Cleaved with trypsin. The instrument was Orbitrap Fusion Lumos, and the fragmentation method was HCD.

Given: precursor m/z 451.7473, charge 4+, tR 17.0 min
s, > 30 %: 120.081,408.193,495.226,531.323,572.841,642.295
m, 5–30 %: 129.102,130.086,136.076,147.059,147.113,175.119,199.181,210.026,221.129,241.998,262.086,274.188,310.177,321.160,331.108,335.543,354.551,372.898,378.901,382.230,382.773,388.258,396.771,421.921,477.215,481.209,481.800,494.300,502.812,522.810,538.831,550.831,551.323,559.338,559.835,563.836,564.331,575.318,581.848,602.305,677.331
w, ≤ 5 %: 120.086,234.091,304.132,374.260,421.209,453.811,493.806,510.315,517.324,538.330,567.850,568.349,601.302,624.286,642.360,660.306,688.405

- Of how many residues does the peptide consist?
  It has 15 residues.

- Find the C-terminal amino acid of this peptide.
  K, that is, lysine.

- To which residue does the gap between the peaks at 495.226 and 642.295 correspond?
  Between the peaks lies a gap of 147.069, matching phenylalanine (F), for which the residue mass is 147.068.

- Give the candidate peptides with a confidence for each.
  #1 RRRPLLPDGTFSSC(pam)K, 90%

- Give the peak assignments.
  - immonium F, 120.08
- y4+, 495.23
- b10-H2O++, 572.84
- b9++, 531.32
- y5+, 642.30
- y3+, 408.19
- y2+, 321.16
- b8++, 502.81
- b9-NH3++, 522.81
- b8+++, 335.54
- y1-H2O+, 129.10
- y1+, 147.11
- b8-NH3++, 494.30
- b6++, 396.77
- b9+++, 354.55
- y4-H2O+, 477.22
- b6-NH3++, 388.26
- y1-NH3+, 130.09
- b10++, 581.85
- internal-SC(pam), 262.09
- internal-SC(pam)-CO, 234.09
- y5-H2O+, 624.29
- y2-NH3+, 304.13
- b8-H2O++, 493.81

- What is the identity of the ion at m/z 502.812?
  The m/z 502.812 peak is b8++, meaning the first 8 residues (RRRPLLPD), charge 2+.